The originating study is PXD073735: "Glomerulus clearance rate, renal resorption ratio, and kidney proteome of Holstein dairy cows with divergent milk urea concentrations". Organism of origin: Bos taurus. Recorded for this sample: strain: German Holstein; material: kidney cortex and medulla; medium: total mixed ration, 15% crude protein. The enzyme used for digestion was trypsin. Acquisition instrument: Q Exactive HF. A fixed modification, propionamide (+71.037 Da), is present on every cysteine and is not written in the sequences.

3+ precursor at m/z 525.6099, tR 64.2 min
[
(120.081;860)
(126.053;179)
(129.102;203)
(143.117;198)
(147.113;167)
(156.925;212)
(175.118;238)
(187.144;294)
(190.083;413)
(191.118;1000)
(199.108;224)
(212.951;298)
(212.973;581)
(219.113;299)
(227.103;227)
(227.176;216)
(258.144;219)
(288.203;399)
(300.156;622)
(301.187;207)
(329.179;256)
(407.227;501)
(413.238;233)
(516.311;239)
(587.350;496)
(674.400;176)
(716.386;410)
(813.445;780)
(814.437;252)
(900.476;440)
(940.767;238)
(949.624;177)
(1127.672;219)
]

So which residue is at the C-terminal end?
R (arginine).

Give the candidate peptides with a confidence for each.
AFSGLAQSPEAVELR
ID confidence: 99%
Other candidates: none

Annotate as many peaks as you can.
| m/z | ion |
|---|---|
| 120.08 | F immonium |
| 175.12 | y1 |
| 191.12 | a2 |
| 199.11 | int. PE-CO |
| 219.11 | b2 |
| 227.10 | int. PE |
| 258.14 | int. SGL |
| 288.20 | y2 |
| 300.16 | int. EAV |
| 329.18 | int. SGLA |
| 407.23 | y7^2 |
| 413.24 | int. AVEL |
| 516.31 | y4 |
| 587.35 | y5 |
| 716.39 | y6 |
| 813.45 | y7 |
| 900.48 | y8 |